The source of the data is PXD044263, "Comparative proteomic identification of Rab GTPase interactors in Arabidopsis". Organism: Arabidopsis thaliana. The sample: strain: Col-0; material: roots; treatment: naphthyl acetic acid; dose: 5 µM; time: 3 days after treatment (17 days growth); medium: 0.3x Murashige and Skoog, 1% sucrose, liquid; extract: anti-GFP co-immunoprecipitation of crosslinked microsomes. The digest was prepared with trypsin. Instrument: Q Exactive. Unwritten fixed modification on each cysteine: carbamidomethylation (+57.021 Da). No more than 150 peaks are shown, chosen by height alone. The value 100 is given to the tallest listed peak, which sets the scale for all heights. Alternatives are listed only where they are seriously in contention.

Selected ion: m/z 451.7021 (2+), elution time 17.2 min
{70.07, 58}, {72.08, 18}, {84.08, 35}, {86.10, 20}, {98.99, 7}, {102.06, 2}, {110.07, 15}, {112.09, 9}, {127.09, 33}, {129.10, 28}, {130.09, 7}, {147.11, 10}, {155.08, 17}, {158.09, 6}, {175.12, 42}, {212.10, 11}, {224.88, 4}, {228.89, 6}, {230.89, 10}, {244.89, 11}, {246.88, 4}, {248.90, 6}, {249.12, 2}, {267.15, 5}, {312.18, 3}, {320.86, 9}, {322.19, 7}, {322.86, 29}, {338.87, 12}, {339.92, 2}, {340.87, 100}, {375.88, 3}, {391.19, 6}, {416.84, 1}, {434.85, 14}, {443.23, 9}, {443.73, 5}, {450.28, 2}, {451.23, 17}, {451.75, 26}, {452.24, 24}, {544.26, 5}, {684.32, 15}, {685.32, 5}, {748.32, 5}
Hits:
- GPGM[Oxidation]TMHR - very high, 98%
Mass error: -0.2 ppm | Precursor neutral mass: 901.390 Da
Ions assigned: 70.07 is imm. P; 110.07 is imm. H; 112.09 is imm. R-NH3; 127.09 is a2; 155.08 is b2; 158.09 is y1-NH3; 175.12 is y1; 212.10 is b3; 312.18 is y2; 544.26 is y4; 684.32 is y6-CH4SO; 685.32 is y6-CH4SO iso1; 748.32 is y6